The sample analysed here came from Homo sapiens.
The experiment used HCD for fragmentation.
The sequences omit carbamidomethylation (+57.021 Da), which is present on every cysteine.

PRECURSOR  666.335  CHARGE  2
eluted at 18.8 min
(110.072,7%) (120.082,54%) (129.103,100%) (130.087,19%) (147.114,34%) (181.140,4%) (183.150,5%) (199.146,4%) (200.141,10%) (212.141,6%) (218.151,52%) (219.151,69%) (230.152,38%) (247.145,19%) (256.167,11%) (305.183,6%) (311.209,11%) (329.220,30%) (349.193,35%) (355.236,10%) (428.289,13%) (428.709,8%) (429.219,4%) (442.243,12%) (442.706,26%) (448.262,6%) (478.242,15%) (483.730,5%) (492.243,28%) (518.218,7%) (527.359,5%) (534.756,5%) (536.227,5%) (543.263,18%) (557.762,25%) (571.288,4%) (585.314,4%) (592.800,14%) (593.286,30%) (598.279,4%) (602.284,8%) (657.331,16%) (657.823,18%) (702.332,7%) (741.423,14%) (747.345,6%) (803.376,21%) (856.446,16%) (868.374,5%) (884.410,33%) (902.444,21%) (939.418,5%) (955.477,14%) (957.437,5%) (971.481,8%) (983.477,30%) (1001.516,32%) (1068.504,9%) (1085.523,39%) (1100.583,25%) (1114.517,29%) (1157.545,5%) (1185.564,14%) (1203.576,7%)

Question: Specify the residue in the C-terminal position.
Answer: Lysine, K.

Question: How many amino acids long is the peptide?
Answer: The peptide is 11 residues long.

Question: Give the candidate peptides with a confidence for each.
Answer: FVNDDRHVMAK
Est. probability: 99%

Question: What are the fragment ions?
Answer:
110.072  Imm-H
120.082  Imm-F
129.103  y1-18
130.087  y1-17
147.114  y1
200.141  y2-18
218.151  y2
219.151  a2
247.145  b2
349.193  y3
442.706  b7^2
448.262  y4
483.730  b8-17^2
492.243  b8^2
534.756  y9-17^2
543.263  y9^2
557.762  b9^2
592.800  y10^2
593.286  b10^2
657.331  parent-18^2
657.823  parent-17^2
741.423  y6
747.345  b6
856.446  y7
884.410  b7
955.477  a8
971.481  y8
983.477  b8
1068.504  y9-17
1085.523  y9
1114.517  b9
1185.564  b10

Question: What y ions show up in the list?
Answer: y1, y2, y3, y4, y6, y7, y8, y9 and y10.

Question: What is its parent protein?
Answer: Interleukin enhancer-binding factor 3 (ILF3, Q12906), residues 7 to 17.

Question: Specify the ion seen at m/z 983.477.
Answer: The ion observed at m/z 983.477 is b8. It represents the first 8 residues (FVNDDRHV), charge 1+.

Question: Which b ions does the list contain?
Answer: b2, b6, b7, b8, b9 and b10.